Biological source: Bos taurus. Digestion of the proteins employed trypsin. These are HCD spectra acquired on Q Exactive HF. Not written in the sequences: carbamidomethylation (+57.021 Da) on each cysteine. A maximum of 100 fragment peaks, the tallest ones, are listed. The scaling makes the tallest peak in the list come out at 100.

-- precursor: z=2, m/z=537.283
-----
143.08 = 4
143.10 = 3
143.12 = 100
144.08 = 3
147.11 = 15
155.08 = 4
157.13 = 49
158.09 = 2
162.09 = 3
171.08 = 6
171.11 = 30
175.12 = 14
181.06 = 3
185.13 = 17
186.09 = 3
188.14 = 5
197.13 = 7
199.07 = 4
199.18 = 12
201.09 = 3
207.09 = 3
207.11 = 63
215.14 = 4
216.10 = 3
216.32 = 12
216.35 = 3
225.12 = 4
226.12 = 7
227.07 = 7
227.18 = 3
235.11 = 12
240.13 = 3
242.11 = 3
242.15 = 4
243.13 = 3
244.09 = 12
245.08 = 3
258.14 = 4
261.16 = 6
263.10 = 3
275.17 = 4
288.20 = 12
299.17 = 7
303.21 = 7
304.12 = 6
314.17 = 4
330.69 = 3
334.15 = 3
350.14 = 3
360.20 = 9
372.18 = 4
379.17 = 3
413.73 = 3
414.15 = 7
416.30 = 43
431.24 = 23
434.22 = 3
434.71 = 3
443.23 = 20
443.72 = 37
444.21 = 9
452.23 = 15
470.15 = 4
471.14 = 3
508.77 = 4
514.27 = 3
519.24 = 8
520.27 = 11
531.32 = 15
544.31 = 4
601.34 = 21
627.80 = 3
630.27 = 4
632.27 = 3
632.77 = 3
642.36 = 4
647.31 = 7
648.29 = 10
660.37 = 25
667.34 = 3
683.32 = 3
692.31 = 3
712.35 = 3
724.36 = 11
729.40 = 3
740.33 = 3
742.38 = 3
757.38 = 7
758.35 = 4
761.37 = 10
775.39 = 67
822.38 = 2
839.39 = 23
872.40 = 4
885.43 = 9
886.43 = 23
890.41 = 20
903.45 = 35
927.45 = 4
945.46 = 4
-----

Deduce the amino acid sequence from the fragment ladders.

The precursor ion at m/z 537.283 carries charge 2+, so its neutral mass is 1072.551 Da.

Beginning at water plus a proton (19.018), read the y ions from the C-terminus:
y1 147.11: +128.09 = K
y2 303.21: +156.10 = R
y3 416.30: +113.09 = L/I
y4 531.32: +115.02 = D
y5 660.37: +129.05 = E
y6 775.39: +115.02 = D
y7 903.45: +128.06 = Q
Taking the last y ion from MH+ leaves 170.11 = a gap that may be A + V, or G + L/I (this step gives no order)

Series: b; read from: N-terminus; start: a proton (1.007):
b2 171.11: +170.10 = a gap that may be A + V, or G + L/I (this step gives no order)
b3 299.17: +128.06 = Q
b(n) 927.45: +628.28 = residues not identified by this step
Step from the final b ion to the whole peptide (MH+ - H2O): 128.10 = K

From these steps alone: (170.10 Da)QDEDLRK. L = Leu or Ile.

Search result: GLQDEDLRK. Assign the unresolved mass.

- GL: calculated 170.106, observed 170.10
The whole peptide comes to 1072.551 Da, against 1072.551 measured.

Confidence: 99%
Interpreted peaks: 143.12 -> a2, 147.11 -> y1, 171.11 -> b2, 216.10 -> int QD-CO, 227.07 -> int DE-H2O, 242.15 -> int LQ, 244.09 -> int QD, 245.08 -> int DE, 299.17 -> b3, 303.21 -> y2, 330.69 -> y5++, 416.30 -> y3, 443.23 -> y7-H2O++, 443.72 -> y7-NH3++, 452.23 -> y7++, 508.77 -> y8++, 531.32 -> y4, 642.36 -> y5-H2O, 660.37 -> y5, 775.39 -> y6, 885.43 -> y7-H2O, 886.43 -> y7-NH3, 903.45 -> y7, 927.45 -> b8